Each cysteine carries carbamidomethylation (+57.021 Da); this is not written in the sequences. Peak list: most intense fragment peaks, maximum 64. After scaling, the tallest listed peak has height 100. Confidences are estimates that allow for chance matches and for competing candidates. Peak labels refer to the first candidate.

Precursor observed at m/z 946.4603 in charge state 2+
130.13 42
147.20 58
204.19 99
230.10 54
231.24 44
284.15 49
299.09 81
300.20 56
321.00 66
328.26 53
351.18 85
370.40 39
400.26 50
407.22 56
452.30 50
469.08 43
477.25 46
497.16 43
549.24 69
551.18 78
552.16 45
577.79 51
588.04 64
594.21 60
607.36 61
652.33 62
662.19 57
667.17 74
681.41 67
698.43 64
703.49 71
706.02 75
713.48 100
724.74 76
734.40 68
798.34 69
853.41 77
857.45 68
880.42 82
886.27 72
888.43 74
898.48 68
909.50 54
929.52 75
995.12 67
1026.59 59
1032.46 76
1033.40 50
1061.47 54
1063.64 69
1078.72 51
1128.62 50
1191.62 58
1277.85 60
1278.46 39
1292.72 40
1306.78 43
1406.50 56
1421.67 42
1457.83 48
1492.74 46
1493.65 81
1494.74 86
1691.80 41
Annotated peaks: 147.20 y1, 204.19 y2, 351.18 y3, 551.18 y5, 698.43 y6, 898.48 y8, 1061.47 y9, 1492.74 y13, 299.09 b3, 400.26 b4, 703.49 y12^2 or b7
Candidates:
  VAQTSESQYTVM[+15.9949]SLFGK 99%
Modifications: oxidation on M12; Elemental formula: C82H130N20O29S; Monoisotopic mass: 1890.9033 Da; Bond coverage: 9 of 16; Protein: Titin isoform X1 (ttn.2, A0AC58GHF7); Protein's organism: Danio rerio; Stretches of unproven order: V1-Q3, S5-Q8, T10-V11, S13-L14

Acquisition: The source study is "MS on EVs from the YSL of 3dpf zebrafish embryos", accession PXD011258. Sample source (organism): Danio rerio. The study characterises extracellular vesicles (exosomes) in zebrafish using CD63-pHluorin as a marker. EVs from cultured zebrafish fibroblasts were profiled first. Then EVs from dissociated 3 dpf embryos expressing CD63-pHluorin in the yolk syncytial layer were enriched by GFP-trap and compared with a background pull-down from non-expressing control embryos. Sample details: material: extracellular vesicles. Enzyme used for proteolysis: trypsin. Which instrument and fragmentation? LTQ Orbitrap and HCD. MS2 resolution: low (0.5 m/z tolerance).